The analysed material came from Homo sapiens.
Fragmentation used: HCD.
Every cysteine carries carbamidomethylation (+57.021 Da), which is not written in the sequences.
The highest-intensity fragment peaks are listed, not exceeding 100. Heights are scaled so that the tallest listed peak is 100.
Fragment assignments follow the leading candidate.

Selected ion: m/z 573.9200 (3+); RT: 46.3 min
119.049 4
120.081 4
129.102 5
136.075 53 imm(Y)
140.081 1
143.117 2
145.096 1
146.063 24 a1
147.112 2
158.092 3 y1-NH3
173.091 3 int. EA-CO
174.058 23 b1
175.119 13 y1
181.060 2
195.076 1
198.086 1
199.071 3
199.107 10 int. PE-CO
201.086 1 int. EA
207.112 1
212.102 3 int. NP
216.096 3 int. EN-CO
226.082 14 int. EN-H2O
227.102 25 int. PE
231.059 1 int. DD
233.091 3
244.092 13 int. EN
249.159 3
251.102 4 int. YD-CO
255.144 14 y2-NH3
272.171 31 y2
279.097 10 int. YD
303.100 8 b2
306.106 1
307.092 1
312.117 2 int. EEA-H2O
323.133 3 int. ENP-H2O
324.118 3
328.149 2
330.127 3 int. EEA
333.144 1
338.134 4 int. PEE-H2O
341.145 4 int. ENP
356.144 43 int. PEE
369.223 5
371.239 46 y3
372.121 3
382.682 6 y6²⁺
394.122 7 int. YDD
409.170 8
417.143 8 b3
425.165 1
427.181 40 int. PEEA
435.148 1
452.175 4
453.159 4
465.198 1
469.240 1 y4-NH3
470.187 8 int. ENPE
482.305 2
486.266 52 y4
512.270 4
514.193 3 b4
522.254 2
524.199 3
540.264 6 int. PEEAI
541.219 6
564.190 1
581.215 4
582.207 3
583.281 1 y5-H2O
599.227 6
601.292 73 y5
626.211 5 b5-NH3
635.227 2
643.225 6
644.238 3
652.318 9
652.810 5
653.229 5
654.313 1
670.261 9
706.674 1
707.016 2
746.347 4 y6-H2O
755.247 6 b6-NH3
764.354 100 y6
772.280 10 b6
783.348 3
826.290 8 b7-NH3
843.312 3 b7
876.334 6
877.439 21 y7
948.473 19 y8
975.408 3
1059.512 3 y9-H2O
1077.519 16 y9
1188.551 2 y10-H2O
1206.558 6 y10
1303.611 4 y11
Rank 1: (+42.01)-MENPEEAIYDDVPR (prob. 99%)
Molecular formula: C73H110N18O28S
Explained intensity: 83%
Protein match: Rho guanine nucleotide exchange factor 10 (ARHGEF10, O15013)
Position in protein: 231-244
Taxon: Homo sapiens
Observed mass: 1718.738 Da
Order not fixed by the main ion series: none